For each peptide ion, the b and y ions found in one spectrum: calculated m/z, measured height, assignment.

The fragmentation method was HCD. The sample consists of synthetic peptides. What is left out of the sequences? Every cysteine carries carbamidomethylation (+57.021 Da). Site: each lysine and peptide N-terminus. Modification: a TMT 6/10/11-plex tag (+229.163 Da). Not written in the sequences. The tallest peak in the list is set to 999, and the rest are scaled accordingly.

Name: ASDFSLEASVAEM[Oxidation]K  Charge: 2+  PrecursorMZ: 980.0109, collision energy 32
1456.76 | 120 (y11)
1436.71 | 160 (b12)
1309.69 | 40 (y10)
1307.67 | 200 (b11)
1236.63 | 160 (b10)
1137.56 | 240 (b9)
1109.57 | 120 (y8)
1050.53 | 280 (b8)
909.49 | 80 (y6)
850.45 | 240 (b6)
822.46 | 160 (y5)
737.37 | 280 (b5)
723.39 | 160 (y4)
652.35 | 80 (y3)
650.33 | 240 (b4)
523.31 | 120 (y2)
503.27 | 999 (b3)
388.24 | 120 (b2)
376.28 | 360 (y1)
301.21 | 240 (b1)

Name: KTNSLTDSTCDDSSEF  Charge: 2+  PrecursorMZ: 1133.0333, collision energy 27
1406.79 | 60 (b9)
1305.74 | 50 (b8)
1218.71 | 300 (b7)
1103.68 | 70 (b6)
1050.49 | 849 (b15^2+)
1047.36 | 110 (y9)
1002.63 | 130 (b5)
985.97 | 350 (b14^2+)
960.33 | 20 (y8)
942.46 | 400 (b13^2+)
898.94 | 999 (b12^2+)
889.55 | 50 (b4)
859.28 | 40 (y7)
841.43 | 669 (b11^2+)
802.52 | 40 (b3)
783.91 | 100 (b10^2+)
703.90 | 80 (b9^2+)
688.48 | 30 (b2)
653.37 | 60 (b8^2+)
587.43 | 90 (b1)
469.19 | 20 (y4)

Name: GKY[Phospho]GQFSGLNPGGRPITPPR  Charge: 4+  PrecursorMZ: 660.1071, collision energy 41
875.97 | 130 (y17^2+)
847.46 | 60 (y16^2+)
821.77 | 170 (b19^3+)
795.91 | 290 (b10^2+)
789.42 | 90 (b18^3+)
783.43 | 200 (y15^2+)
738.89 | 160 (b9^2+)
709.90 | 250 (y14^2+)
682.34 | 410 (b8^2+)
680.41 | 999 (y6)
666.38 | 160 (y13^2+)
653.83 | 170 (b7^2+)
653.34 | 170 (b14^3+)
637.87 | 40 (y12^2+)
610.32 | 190 (b6^2+)
583.36 | 100 (y5)
581.33 | 120 (y11^2+)
536.78 | 400 (b5^2+)
524.31 | 360 (y10^2+)
475.78 | 40 (y9^2+)
472.75 | 120 (b4^2+)
470.27 | 240 (y4)
444.24 | 60 (b3^2+)
369.22 | 529 (y3)
322.73 | 80 (b2^2+)
287.19 | 110 (b1)
272.17 | 80 (y2)
175.12 | 689 (y1)

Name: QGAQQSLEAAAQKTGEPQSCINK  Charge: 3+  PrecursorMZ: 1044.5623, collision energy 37
1412.73 | 80 (b12)
1387.73 | 60 (y22^2+)
1362.69 | 140 (y10)
1284.67 | 130 (b11)
1261.64 | 240 (y9)
1213.64 | 220 (b10)
1195.64 | 70 (y18^2+)
1142.60 | 280 (b9)
1141.61 | 60 (b18^2+)
1095.58 | 50 (y16^2+)
1077.58 | 280 (b17^2+)
1075.58 | 939 (y7)
1071.56 | 360 (b8)
1031.06 | 100 (y15^2+)
1029.06 | 400 (b16^2+)
995.54 | 100 (y14^2+)
978.52 | 50 (y6)
964.53 | 90 (b15^2+)
960.02 | 90 (y13^2+)
942.52 | 260 (b7)
936.02 | 130 (b14^2+)
924.51 | 80 (y12^2+)
885.50 | 260 (b13^2+)
860.48 | 160 (y11^2+)
850.47 | 280 (y5)
829.44 | 330 (b6)
763.43 | 180 (y4)
742.40 | 360 (b5)
614.35 | 480 (b4)
603.40 | 290 (y3)
538.29 | 110 (y7^2+)
490.32 | 769 (y2)
486.29 | 450 (b3)
415.25 | 320 (b2)
376.28 | 999 (y1)
358.23 | 859 (b1)

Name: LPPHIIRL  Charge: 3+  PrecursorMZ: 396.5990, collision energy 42
748.48 | 20 (y6)
651.43 | 30 (y5)
514.37 | 90 (y4)
440.31 | 50 (b2)
401.29 | 190 (y3)
343.25 | 999 (b1)
326.22 | 10 (y5^2+)
288.20 | 100 (y2)

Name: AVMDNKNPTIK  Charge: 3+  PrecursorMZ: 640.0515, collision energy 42
1231.69 | 50 (b7)
1117.64 | 50 (b6)
809.47 | 70 (y10^2+)
801.50 | 170 (y5)
760.39 | 110 (b5)
759.94 | 90 (y9^2+)
715.40 | 150 (b9^2+)
694.42 | 100 (y8^2+)
687.46 | 669 (y4)
664.87 | 50 (b8^2+)
646.34 | 529 (b4)
636.91 | 290 (y7^2+)
616.35 | 280 (b7^2+)
590.41 | 90 (y3)
559.33 | 140 (b6^2+)
531.32 | 160 (b3)
489.36 | 380 (y2)
400.28 | 350 (b2)
376.28 | 999 (y1)
301.21 | 579 (b1)

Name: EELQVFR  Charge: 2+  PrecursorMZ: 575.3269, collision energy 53
791.44 | 10 (y6)
729.40 | 100 (b4)
662.40 | 30 (y5)
601.34 | 280 (b3)
549.31 | 20 (y4)
488.26 | 999 (b2)
421.26 | 40 (y3)
359.21 | 410 (b1)
322.19 | 100 (y2)
175.12 | 549 (y1)

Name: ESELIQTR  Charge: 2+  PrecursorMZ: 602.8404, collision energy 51
846.47 | 40 (y7)
801.46 | 20 (b5)
688.37 | 260 (b4)
630.39 | 50 (y5)
575.29 | 999 (b3)
517.31 | 40 (y4)
446.24 | 260 (b2)
404.23 | 50 (y3)
359.21 | 220 (b1)
276.17 | 80 (y2)
175.12 | 360 (y1)